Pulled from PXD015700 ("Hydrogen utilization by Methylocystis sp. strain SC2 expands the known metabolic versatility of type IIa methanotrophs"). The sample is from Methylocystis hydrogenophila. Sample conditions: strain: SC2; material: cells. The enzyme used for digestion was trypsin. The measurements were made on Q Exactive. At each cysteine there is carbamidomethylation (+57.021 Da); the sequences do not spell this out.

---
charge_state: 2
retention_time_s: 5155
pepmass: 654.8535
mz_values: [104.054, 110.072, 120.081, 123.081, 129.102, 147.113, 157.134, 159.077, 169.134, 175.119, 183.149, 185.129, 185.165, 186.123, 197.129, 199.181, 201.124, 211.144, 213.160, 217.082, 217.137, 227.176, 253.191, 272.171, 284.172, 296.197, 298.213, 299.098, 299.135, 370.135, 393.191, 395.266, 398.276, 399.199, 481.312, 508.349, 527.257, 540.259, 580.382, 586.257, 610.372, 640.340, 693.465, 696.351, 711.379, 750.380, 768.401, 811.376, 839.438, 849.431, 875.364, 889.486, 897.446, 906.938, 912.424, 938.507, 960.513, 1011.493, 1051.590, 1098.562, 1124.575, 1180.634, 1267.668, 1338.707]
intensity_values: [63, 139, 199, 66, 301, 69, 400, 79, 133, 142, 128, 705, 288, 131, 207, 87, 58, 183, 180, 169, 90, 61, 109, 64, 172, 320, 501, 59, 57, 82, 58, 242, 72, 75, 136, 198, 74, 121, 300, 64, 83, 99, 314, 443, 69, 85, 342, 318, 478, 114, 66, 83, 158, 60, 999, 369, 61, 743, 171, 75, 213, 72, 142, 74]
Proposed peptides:
  AIIVTDGVFSMR (99%)
Formula: C58H97N15O17S
Monoisotopic mass: 1307.6908 Da
Precursor mass error: +1.3 ppm
Matched intensity: 47%
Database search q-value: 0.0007
Stretches of unproven order: A1-I2, G7-V8, S10-M11
What each peak is: {"y1": 175.119, "y3": 393.191, "y4": 540.259, "y6": 696.351, "y7": 811.376, "y8": 912.424, "y9": 1011.493, "y10": 1124.575, "b2": 185.129, "b3": 298.213, "a2": 157.134, "internal IV-28": 185.165, "internal II-28": 199.181, "internal VT": 201.124, "internal IV": 213.160, "internal TD": 217.082, "internal II": 227.176, "immonium M": 104.054, "immonium F": 120.081}